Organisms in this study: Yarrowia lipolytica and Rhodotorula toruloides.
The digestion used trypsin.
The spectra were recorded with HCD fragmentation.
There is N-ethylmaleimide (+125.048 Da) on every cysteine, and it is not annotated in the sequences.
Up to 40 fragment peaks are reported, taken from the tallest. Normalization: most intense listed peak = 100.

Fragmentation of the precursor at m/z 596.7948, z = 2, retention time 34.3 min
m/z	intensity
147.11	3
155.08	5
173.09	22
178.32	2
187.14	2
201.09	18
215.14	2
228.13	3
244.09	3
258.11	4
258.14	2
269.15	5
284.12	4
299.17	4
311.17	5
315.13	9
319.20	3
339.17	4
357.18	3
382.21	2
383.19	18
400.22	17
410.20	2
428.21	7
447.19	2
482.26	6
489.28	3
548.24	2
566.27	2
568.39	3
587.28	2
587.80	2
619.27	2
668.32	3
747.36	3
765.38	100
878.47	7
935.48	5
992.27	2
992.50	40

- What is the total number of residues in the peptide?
  Residues: 12.

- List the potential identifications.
  1. AEGGLPADYTAK - 0.99

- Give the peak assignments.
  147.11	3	y1
155.08	5	?
173.09	22	a2
178.32	2	?
187.14	2	?
201.09	18	b2
215.14	2	?
228.13	3	int. GGL
244.09	3	int. EGG
258.11	4	b3
258.14	2	?
269.15	5	?
284.12	4	int. PAD
299.17	4	?
311.17	5	?
315.13	9	b4
319.20	3	y3
339.17	4	?
357.18	3	int. EGGL
382.21	2	?
383.19	18	y7^2+
400.22	17	a5
410.20	2	b5-18
428.21	7	b5
447.19	2	int. PADY
482.26	6	y4
489.28	3	?
548.24	2	int. PADYT
566.27	2	?
568.39	3	?
587.28	2	?
587.80	2	?
619.27	2	int. PADYTA
668.32	3	y6
747.36	3	y7-18
765.38	100	y7
878.47	7	y8
935.48	5	y9
992.27	2	?
992.50	40	y10

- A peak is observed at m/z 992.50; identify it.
  m/z 992.50 is assigned as y10, that is, the last 10 residues (GGLPADYTAK), charge 1+.

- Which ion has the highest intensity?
  Peak at m/z 765.38, assigned y7: the last 7 residues (PADYTAK), charge 1+.

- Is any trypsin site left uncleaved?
  No, none.